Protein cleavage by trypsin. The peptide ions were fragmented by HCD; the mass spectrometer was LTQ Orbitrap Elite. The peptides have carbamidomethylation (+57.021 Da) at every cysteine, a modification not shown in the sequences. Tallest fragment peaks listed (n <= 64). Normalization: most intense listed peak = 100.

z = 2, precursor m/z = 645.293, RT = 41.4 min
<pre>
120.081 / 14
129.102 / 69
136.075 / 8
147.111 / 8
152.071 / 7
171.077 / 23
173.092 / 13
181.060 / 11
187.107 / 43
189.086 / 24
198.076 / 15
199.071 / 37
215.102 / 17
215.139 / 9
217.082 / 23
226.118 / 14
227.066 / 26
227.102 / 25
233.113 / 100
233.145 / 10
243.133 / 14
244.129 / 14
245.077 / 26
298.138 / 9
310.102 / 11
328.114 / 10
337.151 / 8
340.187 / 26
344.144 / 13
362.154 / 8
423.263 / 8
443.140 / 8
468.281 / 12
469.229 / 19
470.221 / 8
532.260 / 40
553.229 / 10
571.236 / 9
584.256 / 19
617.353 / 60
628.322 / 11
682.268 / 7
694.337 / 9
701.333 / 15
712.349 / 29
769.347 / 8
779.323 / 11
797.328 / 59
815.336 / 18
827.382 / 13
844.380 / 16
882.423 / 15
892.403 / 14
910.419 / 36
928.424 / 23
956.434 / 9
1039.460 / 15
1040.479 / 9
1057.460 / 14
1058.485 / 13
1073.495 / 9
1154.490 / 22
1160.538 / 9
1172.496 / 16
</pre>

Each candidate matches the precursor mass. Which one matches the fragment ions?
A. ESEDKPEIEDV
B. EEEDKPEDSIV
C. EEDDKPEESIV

Answer: A

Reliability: 0.99
Fragment assignments: 189.086 = a2 | 199.071 = b2-H2O | 215.102 = y2-H2O | 217.082 = b2 | 233.113 = y2 | 328.114 = b3-H2O | 340.187 = int. PEI | 344.144 = y3-H2O | 362.154 = y3 | 443.140 = b4-H2O | 468.281 = int. KPEI | 469.229 = int. PEIE | 470.221 = int. EDKP | 571.236 = b5-H2O | 584.256 = int. PEIED | 701.333 = y6 | 797.328 = b7-H2O | 815.336 = b7 | 910.419 = b8-H2O | 928.424 = b8 | 1039.460 = b9-H2O | 1057.460 = b9 | 1073.495 = y9 | 1154.490 = b10-H2O | 1160.538 = y10 | 1172.496 = b10